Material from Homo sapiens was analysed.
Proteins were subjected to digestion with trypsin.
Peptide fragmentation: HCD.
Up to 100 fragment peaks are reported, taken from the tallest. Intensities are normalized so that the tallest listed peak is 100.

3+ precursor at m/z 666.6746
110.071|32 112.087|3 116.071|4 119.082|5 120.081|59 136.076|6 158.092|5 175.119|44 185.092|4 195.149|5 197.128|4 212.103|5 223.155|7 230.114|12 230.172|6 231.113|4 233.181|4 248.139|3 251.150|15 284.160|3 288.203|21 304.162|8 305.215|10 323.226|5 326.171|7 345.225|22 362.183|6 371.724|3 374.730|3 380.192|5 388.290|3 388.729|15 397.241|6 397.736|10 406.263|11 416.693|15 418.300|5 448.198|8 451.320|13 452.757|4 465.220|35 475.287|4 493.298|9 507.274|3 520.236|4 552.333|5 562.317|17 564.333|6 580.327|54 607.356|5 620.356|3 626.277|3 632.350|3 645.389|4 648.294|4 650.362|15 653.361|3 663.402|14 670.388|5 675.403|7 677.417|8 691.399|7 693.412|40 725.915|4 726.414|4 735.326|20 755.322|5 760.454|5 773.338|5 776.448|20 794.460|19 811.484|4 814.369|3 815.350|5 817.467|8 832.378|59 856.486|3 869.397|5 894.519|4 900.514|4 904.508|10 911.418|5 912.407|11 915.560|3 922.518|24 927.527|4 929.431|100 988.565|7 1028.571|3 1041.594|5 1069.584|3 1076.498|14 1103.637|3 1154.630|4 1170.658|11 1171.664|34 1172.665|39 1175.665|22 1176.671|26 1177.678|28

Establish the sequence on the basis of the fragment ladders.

The precursor appears at m/z 666.6746 with charge 3+; its neutral mass is 1997.002 Da.

Here is the y series, read from the C-terminus and starting from water plus a proton (19.018):
y1 175.119: +156.101 = R
y2 304.162: +129.043 = E
y4 520.236: +216.074 = a mass that would fit D + T, or E + S
y5 648.294: +128.058 = Q
y6 735.326: +87.032 = S
y7 832.378: +97.052 = P
y8 929.431: +97.053 = P
y9 1076.498: +147.067 = F
Beyond the last y ion, up to the whole peptide (MH+): 921.51 = a gap, not read here

We read the b series from the N-terminus, starting from a proton (1.007):
b1 406.263: +405.256 = T with the terminal +304.21
b2 493.298: +87.035 = S
b3 580.327: +87.029 = S
b4 693.412: +113.085 = L/I
b5 794.460: +101.048 = T
b6 922.518: +128.058 = Q
b7 1069.584: +147.066 = F

Together the steps give [TMTpro]-TSSLTQFPPSQ(216.074 Da)ER, with each open stretch written as its mass. Leu and Ile weigh the same, so both are written L.

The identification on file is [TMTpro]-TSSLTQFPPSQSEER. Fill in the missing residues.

216.074 = SE (calculated 216.075)
Whole peptide: calculated 1997.003 Da, measured 1997.002.

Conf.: confident
Ions assigned: 112.087: imm(R-NH3) | 120.081: imm(F) | 158.092: y_1-NH3 | 175.119: y_1 | 185.092: int. PS | 212.103: int. TQ-H2O | 230.114: int. TQ | 304.162: y_2 | 305.215: cleaved tag | 406.263: b_1 | 416.693: y_7++ | 465.220: y_8++ | 475.287: b_2-H2O | 493.298: b_2 | 520.236: y_4 | 552.333: a_3 | 562.317: b_3-H2O | 580.327: b_3 | 626.277: int. PPSQSE | 648.294: y_5 | 675.403: b_4-H2O | 693.412: b_4 | 735.326: y_6 | 776.448: b_5-H2O | 794.460: b_5 | 814.369: y_7-H2O | 815.350: y_7-NH3 | 832.378: y_7 | 894.519: a_6 | 904.508: b_6-H2O | 911.418: y_8-H2O | 912.407: y_8-NH3 | 922.518: b_6 | 929.431: y_8 | 1041.594: a_7 | 1069.584: b_7 | 1076.498: y_9
Likely also present: [TMTpro]-TASVPLDAVR [z=2] - 345.225: y_3 | 564.333: b_3 | 663.402: b_4 | 670.388: y_6 | 760.454: b_5 | 856.486: y_8 | 927.527: y_9 | 988.565: b_7